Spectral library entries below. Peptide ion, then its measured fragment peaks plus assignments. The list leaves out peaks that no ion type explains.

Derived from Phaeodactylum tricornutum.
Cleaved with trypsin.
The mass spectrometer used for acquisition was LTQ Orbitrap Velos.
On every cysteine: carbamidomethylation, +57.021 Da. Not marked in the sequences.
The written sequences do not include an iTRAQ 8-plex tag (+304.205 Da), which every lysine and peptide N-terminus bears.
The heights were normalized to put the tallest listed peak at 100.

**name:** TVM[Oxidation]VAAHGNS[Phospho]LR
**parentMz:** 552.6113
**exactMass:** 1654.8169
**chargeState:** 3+
m=110.071 h=82 Imm-H
m=175.118 h=43 y1
m=288.202 h=43 y2
m=333.176 h=73 y6-H3PO4++
m=368.696 h=11 y7-H3PO4++
m=406.254 h=29 b1
m=471.266 h=11 y4-H3PO4
m=477.329 h=12 a2
m=487.315 h=12 b2-H2O
m=505.324 h=80 b2
m=519.950 h=25 precursor-H3PO4+++
m=528.288 h=100 y5-H3PO4
m=588.359 h=45 b3-CH4SO
m=652.358 h=65 b3
m=665.345 h=68 y6-H3PO4
m=687.428 h=25 b4-CH4SO
m=736.382 h=61 y7-H3PO4
m=751.428 h=22 b4
m=758.464 h=19 b5-CH4SO
m=807.419 h=37 y8-H3PO4
m=822.466 h=12 b5
m=829.498 h=26 b6-CH4SO
m=893.494 h=17 b6
m=906.493 h=11 y9-H3PO4
Confidence: 99%

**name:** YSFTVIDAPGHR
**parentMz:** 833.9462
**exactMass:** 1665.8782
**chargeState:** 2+
m=110.071 h=31 Imm-H
m=136.075 h=10 Imm-Y
m=158.091 h=6 y1-NH3
m=175.118 h=48 y1
m=195.086 h=6 GH internal
m=292.140 h=9 PGH internal
m=295.150 h=9 y2-NH3
m=305.209 h=6 cleaved tag
m=363.174 h=5 APGH internal
m=440.277 h=8 a1
m=449.224 h=28 y4-NH3
m=466.250 h=24 y4
m=468.271 h=16 b1
m=520.262 h=13 y5-NH3
m=537.288 h=100 y5
m=555.303 h=5 b2
m=652.311 h=6 y6
m=702.369 h=5 b3
m=765.403 h=8 y7
m=785.409 h=6 b4-H2O
m=803.411 h=5 b4
m=965.522 h=8 y9
m=1199.611 h=9 y11
Confidence: 99%